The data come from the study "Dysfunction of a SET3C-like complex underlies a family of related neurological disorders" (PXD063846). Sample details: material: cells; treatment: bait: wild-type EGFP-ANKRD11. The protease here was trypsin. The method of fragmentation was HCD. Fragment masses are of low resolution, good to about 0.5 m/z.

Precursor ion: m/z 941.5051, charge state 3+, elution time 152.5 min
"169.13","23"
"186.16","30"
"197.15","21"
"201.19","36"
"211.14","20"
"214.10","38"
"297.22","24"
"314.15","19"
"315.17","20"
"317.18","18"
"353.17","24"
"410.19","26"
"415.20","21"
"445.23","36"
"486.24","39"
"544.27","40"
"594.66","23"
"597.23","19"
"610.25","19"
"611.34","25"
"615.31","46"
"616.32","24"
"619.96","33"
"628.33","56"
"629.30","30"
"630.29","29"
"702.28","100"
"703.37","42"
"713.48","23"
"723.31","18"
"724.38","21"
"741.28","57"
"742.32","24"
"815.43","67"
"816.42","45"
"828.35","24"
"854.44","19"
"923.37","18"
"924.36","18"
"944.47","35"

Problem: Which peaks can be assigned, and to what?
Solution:
mz,ion
317.18,y3
445.23,y4
544.27,y5
615.31,y6
702.28,y7
815.43,y8
619.96,y12^2
828.35,y16^2
214.10,b2
315.17,b3
628.33,b6
741.28,b7
854.44,b8
597.23,y6-H2O
197.15,b2-NH3
297.22,b3-H2O
410.19,b4-H2O
610.25,b6-H2O
723.31,b7-H2O
724.38,b7-NH3
186.16,a2
616.32,y6 M+1
629.30,b6 M+1
703.37,y7 M+1
742.32,b7 M+1
816.42,y8 M+1

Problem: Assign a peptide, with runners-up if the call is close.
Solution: NVTLEAILQNATSDNPVVQLSAVQAAR
ID confidence: 0.99
Alternatives: n/a